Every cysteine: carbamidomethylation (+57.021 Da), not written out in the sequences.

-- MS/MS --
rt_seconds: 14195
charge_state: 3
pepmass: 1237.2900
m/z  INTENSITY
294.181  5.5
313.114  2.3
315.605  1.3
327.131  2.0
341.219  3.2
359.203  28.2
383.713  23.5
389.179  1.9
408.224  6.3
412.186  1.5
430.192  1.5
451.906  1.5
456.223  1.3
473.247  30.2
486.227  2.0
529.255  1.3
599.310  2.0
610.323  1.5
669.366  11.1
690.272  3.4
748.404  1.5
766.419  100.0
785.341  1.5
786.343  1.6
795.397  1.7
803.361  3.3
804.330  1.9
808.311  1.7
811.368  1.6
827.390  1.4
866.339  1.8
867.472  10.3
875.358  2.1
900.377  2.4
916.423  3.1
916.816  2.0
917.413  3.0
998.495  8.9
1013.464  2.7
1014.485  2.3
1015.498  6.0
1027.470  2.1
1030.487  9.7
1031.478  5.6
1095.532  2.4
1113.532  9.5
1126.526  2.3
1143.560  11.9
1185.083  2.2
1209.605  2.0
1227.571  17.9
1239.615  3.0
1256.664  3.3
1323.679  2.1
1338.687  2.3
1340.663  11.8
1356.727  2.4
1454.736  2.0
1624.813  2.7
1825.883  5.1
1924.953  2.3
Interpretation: ILNPDNSFEILVDQSVVNSGNLLNDMTPPVNPSR isolated at M+1, probability 85%
Mods: none
Intensity explained: 82%
Cleavages seen: 16 of 33
Protein: Calnexin (CANX, P27824)
Residues: 241-274
Residues whose order the peaks leave open: I1-N3, P4-E9, V12-V16, N18-S19, G20-L22, P29-V30, P32-R34
Peak annotations: 294.181 internal PPV, 327.131 internal NPD, 341.219 b3, 359.203 y3, 383.713 y7(2+), 408.224 internal PPVN, 430.192 internal VDQS, 456.223 y4-17, 473.247 y4, 669.366 y6, 690.272 internal PDNSFE, 748.404 y7-18, 766.419 y7, 867.472 y8, 998.495 y9, 1013.464 b9-17, 1030.487 b9, 1095.532 y10-18, 1113.532 y10, 1126.526 b10-17, 1143.560 b10, 1227.571 y11, 1239.615 b11-17, 1256.664 b11, 1338.687 b12-17, 1340.663 y12, 1624.813 y15, 1825.883 y17, 1924.953 y18

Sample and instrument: Source organism: Homo sapiens. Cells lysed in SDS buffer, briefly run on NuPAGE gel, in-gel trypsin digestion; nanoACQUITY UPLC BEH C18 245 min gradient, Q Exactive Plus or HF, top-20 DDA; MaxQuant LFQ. Sample details: material: cultured cells; medium: RPMI 1640 with 10% fetal calf serum. These are HCD spectra.